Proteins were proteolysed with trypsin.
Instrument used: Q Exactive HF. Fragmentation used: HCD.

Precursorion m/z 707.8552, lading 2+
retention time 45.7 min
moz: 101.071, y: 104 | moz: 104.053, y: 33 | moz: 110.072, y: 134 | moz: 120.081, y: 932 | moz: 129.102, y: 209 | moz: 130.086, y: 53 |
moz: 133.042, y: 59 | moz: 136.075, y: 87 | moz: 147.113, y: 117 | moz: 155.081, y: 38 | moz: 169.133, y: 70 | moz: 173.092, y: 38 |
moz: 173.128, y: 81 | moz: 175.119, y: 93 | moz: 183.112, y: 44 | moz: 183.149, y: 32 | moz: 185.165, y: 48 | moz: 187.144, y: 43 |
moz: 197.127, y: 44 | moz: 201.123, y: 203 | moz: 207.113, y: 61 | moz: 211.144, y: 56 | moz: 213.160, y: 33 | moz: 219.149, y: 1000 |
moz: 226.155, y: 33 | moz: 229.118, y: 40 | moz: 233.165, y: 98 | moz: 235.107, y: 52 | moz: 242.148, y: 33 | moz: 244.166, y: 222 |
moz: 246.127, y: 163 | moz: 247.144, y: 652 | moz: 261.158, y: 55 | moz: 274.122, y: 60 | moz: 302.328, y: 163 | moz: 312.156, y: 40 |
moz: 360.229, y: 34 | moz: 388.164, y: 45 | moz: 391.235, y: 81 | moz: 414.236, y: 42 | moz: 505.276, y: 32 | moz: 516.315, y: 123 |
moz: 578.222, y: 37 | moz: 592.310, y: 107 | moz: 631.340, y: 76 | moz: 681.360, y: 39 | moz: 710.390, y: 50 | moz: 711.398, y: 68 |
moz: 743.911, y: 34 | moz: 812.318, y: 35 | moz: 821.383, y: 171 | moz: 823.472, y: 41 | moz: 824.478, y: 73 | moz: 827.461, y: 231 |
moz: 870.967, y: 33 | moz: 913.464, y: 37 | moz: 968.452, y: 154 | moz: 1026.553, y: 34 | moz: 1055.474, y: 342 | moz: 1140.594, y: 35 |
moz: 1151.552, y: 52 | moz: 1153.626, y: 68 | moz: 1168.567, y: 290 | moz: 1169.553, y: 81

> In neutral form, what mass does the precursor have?
The calculation (m/z − 1.00728) × 2 returns 1413.696 Da.

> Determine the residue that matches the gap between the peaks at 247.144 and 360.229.
Taking the difference yields 113.085, in agreement with leucine or isoleucine (L/I), residue mass 113.084.

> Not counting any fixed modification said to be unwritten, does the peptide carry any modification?
Modifications to report: none.

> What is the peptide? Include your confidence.
  FVLSFNDSNFPK - 99%

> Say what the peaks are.
immonium F = 120.08 | y1-H2O+ = 129.10 | y1-NH3+ = 130.09 | y1+ = 147.11 | int. LS-CO = 173.13 | int. LS-H2O = 183.11 | int. VL-CO = 185.17 | int. LS = 201.12 | int. SF-CO = 207.11 | int. VL = 213.16 | a2+ = 219.15 | y2-H2O+ = 226.16 | int. SF = 235.11 | y2+ = 244.17 | b2+ = 247.14 | b3+ = 360.23 | y3+ = 391.24 | y4+ = 505.28 | y5+ = 592.31 | y7+ = 821.38 | y8+ = 968.45 | y9+ = 1055.47 | y10+ = 1168.57

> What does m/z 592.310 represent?
m/z 592.310 is labelled y5+, which refers to the last 5 residues (SNFPK), charge 1+.

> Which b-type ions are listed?
b2 and b3.

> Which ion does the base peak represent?
The ion observed at m/z 219.149 is a2+. It represents the first 2 residues (FV), charge 1+, minus CO.

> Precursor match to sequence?
The mass error is +2.1 ppm, as the calculated m/z is 707.8537.